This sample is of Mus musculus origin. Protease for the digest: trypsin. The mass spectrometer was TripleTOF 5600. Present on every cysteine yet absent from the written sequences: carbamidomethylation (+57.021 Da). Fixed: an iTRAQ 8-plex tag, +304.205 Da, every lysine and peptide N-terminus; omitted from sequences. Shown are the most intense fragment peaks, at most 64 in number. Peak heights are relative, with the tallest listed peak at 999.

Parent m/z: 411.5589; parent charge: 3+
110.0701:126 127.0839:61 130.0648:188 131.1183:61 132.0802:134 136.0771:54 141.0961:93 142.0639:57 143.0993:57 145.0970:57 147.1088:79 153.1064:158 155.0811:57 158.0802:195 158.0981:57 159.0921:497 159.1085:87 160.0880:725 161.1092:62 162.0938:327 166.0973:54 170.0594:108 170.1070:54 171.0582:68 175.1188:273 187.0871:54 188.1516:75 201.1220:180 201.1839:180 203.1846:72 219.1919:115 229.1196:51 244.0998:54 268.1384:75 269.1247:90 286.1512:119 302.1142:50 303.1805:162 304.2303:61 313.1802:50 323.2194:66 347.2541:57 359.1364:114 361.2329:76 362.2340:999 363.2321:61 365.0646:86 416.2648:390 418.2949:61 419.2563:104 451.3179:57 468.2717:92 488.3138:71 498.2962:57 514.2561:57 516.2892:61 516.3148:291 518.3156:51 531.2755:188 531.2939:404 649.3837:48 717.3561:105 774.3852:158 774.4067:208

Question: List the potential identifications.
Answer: GPGWDLQR (confident, 99%)

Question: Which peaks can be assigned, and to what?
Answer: 175.1188 = y1, 303.1805 = y2, 416.2648 = y3, 531.2939 = y4, 717.3561 = y5, 774.3852 = y6, 362.2340 = b1, 516.3148 = b3, 286.1512 = y2-NH3, 514.2561 = y4-NH3, 498.2962 = b3-H2O, 488.3138 = a3, 155.0811 = int. PG, 201.1220 = int. DL-CO, 229.1196 = int. DL, 302.1142 = int. WD, 359.1364 = int. GWD, 159.0921 = imm(W)

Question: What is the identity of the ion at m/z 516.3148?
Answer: Peak at m/z 516.3148, assigned b3: the first 3 residues (GPG), charge 1+.

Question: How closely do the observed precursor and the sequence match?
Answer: The m/z calculates to 411.5612, so the error is -5.5 ppm.

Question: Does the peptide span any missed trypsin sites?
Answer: No site was missed.